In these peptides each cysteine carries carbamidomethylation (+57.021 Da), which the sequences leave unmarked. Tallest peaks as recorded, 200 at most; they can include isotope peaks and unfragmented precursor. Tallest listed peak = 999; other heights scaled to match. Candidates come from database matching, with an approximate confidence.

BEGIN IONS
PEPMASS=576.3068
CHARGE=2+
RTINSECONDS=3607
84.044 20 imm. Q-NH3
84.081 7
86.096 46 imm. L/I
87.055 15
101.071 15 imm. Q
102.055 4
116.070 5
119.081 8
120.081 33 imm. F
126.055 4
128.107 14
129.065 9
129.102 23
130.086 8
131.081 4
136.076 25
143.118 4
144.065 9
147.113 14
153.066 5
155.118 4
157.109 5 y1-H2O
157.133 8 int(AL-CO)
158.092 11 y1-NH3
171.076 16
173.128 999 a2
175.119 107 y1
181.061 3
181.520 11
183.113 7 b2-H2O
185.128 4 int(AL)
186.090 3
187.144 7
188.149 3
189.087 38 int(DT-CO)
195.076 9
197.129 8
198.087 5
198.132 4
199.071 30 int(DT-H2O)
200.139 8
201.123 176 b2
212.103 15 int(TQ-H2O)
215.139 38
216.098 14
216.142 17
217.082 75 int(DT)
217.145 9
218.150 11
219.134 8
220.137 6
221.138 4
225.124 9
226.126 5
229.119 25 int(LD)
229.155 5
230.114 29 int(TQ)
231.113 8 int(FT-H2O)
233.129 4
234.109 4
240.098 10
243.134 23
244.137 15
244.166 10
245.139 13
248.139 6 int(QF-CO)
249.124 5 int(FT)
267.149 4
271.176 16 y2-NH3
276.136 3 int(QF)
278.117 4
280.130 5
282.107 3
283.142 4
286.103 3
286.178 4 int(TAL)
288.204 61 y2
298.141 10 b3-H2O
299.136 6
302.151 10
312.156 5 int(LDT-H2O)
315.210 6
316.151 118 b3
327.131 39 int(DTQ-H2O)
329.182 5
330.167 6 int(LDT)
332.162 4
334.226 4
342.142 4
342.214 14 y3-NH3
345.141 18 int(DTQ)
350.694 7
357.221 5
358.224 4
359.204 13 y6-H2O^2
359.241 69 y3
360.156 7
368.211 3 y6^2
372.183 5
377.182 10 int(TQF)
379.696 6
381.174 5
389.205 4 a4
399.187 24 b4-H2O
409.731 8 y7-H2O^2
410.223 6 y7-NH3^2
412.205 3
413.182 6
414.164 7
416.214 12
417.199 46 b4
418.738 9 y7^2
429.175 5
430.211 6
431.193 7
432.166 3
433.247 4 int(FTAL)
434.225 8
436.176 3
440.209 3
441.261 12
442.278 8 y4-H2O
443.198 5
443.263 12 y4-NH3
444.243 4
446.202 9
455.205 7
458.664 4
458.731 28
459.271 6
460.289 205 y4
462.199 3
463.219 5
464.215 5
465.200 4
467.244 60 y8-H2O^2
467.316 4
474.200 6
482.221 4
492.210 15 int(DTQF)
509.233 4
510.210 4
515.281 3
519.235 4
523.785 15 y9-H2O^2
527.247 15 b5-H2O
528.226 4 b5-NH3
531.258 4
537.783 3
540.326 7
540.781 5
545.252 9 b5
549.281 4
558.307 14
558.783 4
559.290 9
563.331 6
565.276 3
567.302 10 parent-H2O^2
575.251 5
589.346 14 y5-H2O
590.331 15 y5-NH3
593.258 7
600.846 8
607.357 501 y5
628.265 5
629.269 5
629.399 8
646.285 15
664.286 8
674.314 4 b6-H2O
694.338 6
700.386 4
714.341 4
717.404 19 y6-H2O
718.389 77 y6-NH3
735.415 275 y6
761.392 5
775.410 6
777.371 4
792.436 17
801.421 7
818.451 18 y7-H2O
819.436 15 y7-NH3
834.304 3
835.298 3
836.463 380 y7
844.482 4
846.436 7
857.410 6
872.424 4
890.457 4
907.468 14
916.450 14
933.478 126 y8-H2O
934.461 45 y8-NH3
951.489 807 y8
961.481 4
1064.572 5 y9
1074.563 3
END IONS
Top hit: SLDTQFTALR (confidence 99%)
PTMs: none
Theoretical neutral mass: 1150.5982 Da
Precursor mass error: +0.7 ppm
Share of listed intensity explained: 83%
Precursor neutral mass: 1150.599 Da
Order taken from the database: none

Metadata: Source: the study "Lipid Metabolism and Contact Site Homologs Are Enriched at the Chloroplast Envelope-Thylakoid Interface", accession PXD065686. Sample: Lathyrus oleraceus. The sample: material: chloroplast membrane fraction; extract: sucrose gradient membrane fraction, in-gel tryptic digest. Enzyme used for proteolysis: trypsin. Spectra from Orbitrap Eclipse.